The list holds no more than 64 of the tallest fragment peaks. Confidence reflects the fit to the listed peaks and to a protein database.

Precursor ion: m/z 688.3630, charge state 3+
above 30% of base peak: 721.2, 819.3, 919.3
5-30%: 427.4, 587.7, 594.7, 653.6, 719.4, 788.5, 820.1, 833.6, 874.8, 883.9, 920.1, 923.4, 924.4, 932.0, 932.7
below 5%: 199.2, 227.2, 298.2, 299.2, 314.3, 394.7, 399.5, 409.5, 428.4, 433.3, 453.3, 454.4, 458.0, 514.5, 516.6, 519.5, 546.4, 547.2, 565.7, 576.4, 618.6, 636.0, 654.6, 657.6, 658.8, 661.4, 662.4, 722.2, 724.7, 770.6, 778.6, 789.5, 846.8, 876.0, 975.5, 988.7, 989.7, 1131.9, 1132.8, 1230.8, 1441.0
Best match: LLAEPVPGIKAE(+57.02)PDESNAR
Confidence in the match: about even, 45%
Could also be: LLAEPVPGIK(+57.02)AEPDESNAR (about even, 45%)
The site of the modification is ambiguous.
Precursor neutral mass: 2062.067 Da
Labelled peaks, taking the likeliest candidate: {"227.2": "b2", "298.2": "b3", "427.4": "b4", "428.4": "b4 M+1", "546.4": "y15^3+", "576.4": "y5", "587.7": "y10^2+", "721.2": "y13^2+", "770.6": "y14^2+", "788.5": "y7", "789.5": "y7 M+1", "819.3": "y15^2+", "874.8": "y16-H2O^2+ or y16-NH3^2+", "883.9": "y16^2+", "919.3": "y17^2+"}

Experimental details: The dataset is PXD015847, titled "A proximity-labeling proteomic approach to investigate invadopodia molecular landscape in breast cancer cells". Species of origin: Homo sapiens. Conditions of this sample: strain: MDA-MB-231; material: cells; extract: avidin pulldown of biotinylated proteins. Protein cleavage by trypsin. Instrument of acquisition: LTQ Orbitrap Velos. Fragment masses are of low resolution, good to about 0.5 m/z.